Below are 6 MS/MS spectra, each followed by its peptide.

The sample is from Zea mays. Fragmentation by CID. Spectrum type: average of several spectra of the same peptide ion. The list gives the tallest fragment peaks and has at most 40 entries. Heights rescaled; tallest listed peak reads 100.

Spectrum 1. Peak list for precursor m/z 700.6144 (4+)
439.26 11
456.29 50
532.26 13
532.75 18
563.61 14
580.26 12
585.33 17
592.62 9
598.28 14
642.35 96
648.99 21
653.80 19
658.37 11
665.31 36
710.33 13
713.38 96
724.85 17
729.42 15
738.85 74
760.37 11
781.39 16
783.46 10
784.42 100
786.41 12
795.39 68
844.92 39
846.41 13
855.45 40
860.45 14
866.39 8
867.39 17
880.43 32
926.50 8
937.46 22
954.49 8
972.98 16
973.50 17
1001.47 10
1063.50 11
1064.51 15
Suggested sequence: GLPLC[+57.0215]HSVHAEQFLVANAAAAGEPALR
Assignment confidence: firm, 99%
Mods: carbamidomethylation on C5
Peaks accounted for: 439.26 -> y4-NH3, 456.29 -> y4, 563.61 -> b15³⁺, 585.33 -> y5, 642.35 -> y6, 648.99 -> b18³⁺, 665.31 -> b12²⁺, 713.38 -> y7, 738.85 -> b13²⁺, 784.42 -> y8, 795.39 -> b14²⁺, 844.92 -> b15²⁺, 846.41 -> b8-H2O, 855.45 -> y9, 880.43 -> b16²⁺, 926.50 -> y10, 937.46 -> b17²⁺, 972.98 -> b18²⁺, 973.50 -> a9, 1001.47 -> b9

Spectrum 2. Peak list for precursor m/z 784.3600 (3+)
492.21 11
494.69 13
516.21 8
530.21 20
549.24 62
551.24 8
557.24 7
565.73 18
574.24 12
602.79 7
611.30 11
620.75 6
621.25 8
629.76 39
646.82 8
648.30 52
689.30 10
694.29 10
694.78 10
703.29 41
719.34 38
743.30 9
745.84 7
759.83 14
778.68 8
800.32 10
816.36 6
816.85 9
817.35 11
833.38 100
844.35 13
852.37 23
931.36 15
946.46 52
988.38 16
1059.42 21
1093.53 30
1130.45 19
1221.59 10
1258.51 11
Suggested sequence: FNHASADGMGAAQFINAVGDMAR
Assignment confidence: firm, 99%
Mods: none
Peaks accounted for: 492.21 -> y4, 494.69 -> b10²⁺, 530.21 -> b11²⁺, 549.24 -> y5, 557.24 -> b5, 565.73 -> b12²⁺, 611.30 -> y11²⁺, 620.75 -> b13-H2O²⁺, 621.25 -> b13-NH3²⁺, 629.76 -> b13²⁺, 646.82 -> y12²⁺, 648.30 -> y6, 694.29 -> b14-H2O²⁺, 694.78 -> b14-NH3²⁺, 703.29 -> b14²⁺, 719.34 -> y7, 743.30 -> b7, 759.83 -> b15²⁺, 778.68 -> p-NH3³⁺, 800.32 -> b8, 816.36 -> y8-NH3, 816.85 -> b16²⁺, 817.35 -> b16²⁺ iso1, 833.38 -> y8, 852.37 -> b17²⁺, 931.36 -> b9, 946.46 -> y9, 988.38 -> b10, 1059.42 -> b11, 1093.53 -> y10, 1130.45 -> b12, 1221.59 -> y11, 1258.51 -> b13

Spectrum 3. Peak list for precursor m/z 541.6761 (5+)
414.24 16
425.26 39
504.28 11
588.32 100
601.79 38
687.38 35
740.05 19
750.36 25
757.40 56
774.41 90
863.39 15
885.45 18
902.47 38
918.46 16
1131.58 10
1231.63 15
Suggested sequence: GAEETPGLVHLTHMTDLQSVYHLR
Assignment confidence: good, 90%
Mods: none
Peaks accounted for: 425.26 -> y3, 504.28 -> internal PGLVH, 588.32 -> y4, 687.38 -> y5, 750.36 -> y12²⁺, 774.41 -> y6, 885.45 -> y7-NH3, 902.47 -> y7, 1231.63 -> y10

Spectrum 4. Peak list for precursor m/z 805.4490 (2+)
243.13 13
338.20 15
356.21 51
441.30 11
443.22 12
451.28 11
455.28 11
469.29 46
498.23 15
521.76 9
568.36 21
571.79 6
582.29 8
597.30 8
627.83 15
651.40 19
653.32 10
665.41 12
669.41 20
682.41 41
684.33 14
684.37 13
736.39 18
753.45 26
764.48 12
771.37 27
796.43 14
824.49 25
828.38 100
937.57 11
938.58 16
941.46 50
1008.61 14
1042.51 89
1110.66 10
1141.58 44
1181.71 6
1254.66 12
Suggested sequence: ELLLVTLGSSVHDAR
Assignment confidence: firm, 99%
Mods: none
Peaks accounted for: 243.13 -> b2, 338.20 -> b3-H2O, 356.21 -> b3, 441.30 -> a4, 451.28 -> b4-H2O, 469.29 -> b4, 498.23 -> y4, 521.76 -> y10²⁺, 568.36 -> b5, 597.30 -> y5, 627.83 -> y12²⁺, 651.40 -> b6-H2O, 669.41 -> b6, 684.33 -> y6, 684.37 -> y13²⁺, 764.48 -> b7-H2O, 771.37 -> y7, 796.43 -> p-H2O²⁺, 828.38 -> y8, 941.46 -> y9, 1042.51 -> y10, 1141.58 -> y11, 1254.66 -> y12

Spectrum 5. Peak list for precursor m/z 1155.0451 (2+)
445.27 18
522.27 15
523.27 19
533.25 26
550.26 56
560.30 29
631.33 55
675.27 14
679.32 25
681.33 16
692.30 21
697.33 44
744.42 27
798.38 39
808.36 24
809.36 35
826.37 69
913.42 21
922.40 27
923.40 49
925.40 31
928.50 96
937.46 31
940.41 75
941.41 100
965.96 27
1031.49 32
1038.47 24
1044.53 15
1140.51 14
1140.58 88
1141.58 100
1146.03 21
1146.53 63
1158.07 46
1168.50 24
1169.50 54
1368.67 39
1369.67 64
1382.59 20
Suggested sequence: FTMGLFEN[+0.9840]PMPDPSLADQLGK
Assignment confidence: firm, 99%
Mods: deamidation on N8
Peaks accounted for: 445.27 -> y4, 522.27 -> y10²⁺, 550.26 -> b5, 560.30 -> y5, 631.33 -> y6, 679.32 -> b6-H2O, 697.33 -> b6, 744.42 -> y7, 798.38 -> y15-NH3²⁺, 808.36 -> b7-H2O, 826.37 -> b7, 923.40 -> b8-H2O, 928.50 -> y9, 941.41 -> b8, 1038.47 -> b9, 1140.58 -> y11, 1141.58 -> y11 iso1, 1146.03 -> p-H2O²⁺, 1146.53 -> p-NH3²⁺, 1169.50 -> b10, 1368.67 -> y13, 1369.67 -> y13 iso1

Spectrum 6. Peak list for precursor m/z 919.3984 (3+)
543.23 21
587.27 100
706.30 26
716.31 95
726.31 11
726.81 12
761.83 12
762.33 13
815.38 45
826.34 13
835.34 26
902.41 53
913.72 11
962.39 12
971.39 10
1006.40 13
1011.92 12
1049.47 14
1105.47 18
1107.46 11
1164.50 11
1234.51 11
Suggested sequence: GLDQEYEGNVEATGEDFSVEPADER
Assignment confidence: firm, 99%
Mods: none
Peaks accounted for: 543.23 -> b5, 587.27 -> y5, 706.30 -> b6, 716.31 -> y6, 726.31 -> y13²⁺, 726.81 -> y13²⁺ iso1, 761.83 -> y14²⁺, 762.33 -> y14²⁺ iso1, 815.38 -> y7, 826.34 -> y15²⁺, 835.34 -> b7, 902.41 -> y8, 913.72 -> p-NH3³⁺, 1006.40 -> b9, 1049.47 -> y9, 1105.47 -> b10, 1107.46 -> y20²⁺, 1164.50 -> y10, 1234.51 -> b11